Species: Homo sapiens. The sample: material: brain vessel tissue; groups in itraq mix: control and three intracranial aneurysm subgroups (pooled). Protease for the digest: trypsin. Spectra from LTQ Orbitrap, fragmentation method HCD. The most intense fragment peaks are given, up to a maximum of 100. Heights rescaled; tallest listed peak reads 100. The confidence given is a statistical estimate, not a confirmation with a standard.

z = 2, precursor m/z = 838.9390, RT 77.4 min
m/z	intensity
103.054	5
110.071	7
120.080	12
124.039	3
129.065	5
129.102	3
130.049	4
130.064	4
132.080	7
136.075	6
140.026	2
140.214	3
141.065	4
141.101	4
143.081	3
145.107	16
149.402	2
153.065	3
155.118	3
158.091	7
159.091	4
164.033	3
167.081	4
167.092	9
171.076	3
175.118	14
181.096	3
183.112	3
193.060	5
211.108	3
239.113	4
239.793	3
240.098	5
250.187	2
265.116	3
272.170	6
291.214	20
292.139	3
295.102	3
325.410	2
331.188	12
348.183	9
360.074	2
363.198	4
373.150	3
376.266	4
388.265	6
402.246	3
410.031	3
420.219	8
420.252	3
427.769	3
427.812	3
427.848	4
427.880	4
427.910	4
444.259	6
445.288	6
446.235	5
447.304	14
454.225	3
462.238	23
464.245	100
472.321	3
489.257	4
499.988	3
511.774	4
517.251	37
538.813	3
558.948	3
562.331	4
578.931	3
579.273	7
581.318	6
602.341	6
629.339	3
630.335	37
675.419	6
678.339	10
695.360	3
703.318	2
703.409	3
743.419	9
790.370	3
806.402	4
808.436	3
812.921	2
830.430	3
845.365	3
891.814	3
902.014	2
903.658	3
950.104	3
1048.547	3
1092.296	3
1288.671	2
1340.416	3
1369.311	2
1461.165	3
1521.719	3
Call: (itraq4)-WE(cam)LLQQVDTSTR 90%
Mods: an iTRAQ 4-plex tag on the N-terminus and carbamidomethylation on E2
Calculated mass: 1675.8651 Da
Matched intensity: 44%
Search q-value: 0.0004
Source protein: Keratin, type II cytoskeletal 1 (KRT1, P04264)
Location: 212-223
Protein's organism: Homo sapiens
Precursor neutral mass: 1675.863 Da
Stretches of unproven order: S10-T11
Peak assignments: tag ion at 145.107 | y1-NH3 at 158.091 | imm. W at 159.091 | y1 at 175.118 | b1 at 331.188 | y3 at 363.198 | y4-H2O at 446.235 | y4 at 464.245 | a2 at 489.257 | b2 at 517.251 | y5 at 579.273 | a3 at 602.341 | b3 at 630.335 | y6 at 678.339 | b4 at 743.419 | y7 at 806.402 | prec-NH3(2+) at 830.430